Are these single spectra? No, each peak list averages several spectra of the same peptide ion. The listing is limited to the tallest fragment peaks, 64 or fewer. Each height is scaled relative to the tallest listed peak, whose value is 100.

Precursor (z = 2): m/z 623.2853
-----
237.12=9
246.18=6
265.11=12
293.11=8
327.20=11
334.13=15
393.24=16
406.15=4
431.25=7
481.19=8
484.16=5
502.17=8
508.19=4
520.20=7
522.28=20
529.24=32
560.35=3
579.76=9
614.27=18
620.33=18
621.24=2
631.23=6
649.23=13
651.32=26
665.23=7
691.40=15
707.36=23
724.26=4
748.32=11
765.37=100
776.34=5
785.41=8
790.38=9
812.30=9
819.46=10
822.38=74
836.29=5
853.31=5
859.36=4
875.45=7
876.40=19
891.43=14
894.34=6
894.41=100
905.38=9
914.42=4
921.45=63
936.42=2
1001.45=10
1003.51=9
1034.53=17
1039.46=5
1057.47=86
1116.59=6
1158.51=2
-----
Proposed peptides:
  STYENEEFVK (99%)
PTMs: none
Chemical formula: C55H80N12O21
Calculated monoisotopic mass: 1244.5561 Da
Explained peaks:
-----
237.12=9 (TY-CO internal)
246.18=6 (y2)
265.11=12 (TY internal)
293.11=8 (YE internal)
327.20=11 (?)
334.13=15 (b3-H2O)
393.24=16 (y3)
406.15=4 (EEF internal)
431.25=7 (?)
481.19=8 (b4)
484.16=5 (?)
502.17=8 (ENEE internal)
508.19=4 (TYEN internal)
520.20=7 (NEEF internal)
522.28=20 (y4)
529.24=32 (y8++)
560.35=3 (?)
579.76=9 (y9++)
614.27=18 (prec-H2O++)
620.33=18 (?)
621.24=2 (?)
631.23=6 (?)
649.23=13 (?)
651.32=26 (y5)
665.23=7 (?)
691.40=15 (?)
707.36=23 (?)
724.26=4 (b6)
748.32=11 (?)
765.37=100 (y6)
776.34=5 (?)
785.41=8 (?)
790.38=9 (?)
812.30=9 (?)
819.46=10 (?)
822.38=74 (?)
836.29=5 (b7-NH3)
853.31=5 (b7)
859.36=4 (?)
875.45=7 (?)
876.40=19 (y7-H2O)
891.43=14 (?)
894.34=6 (?)
894.41=100 (y7)
905.38=9 (?)
914.42=4 (?)
921.45=63 (?)
936.42=2 (?)
1001.45=10 (?)
1003.51=9 (?)
1034.53=17 (?)
1039.46=5 (y8-H2O)
1057.47=86 (y8)
1116.59=6 (?)
1158.51=2 (y9)
-----

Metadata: Species of origin: Zea mays. Fragmented by CID.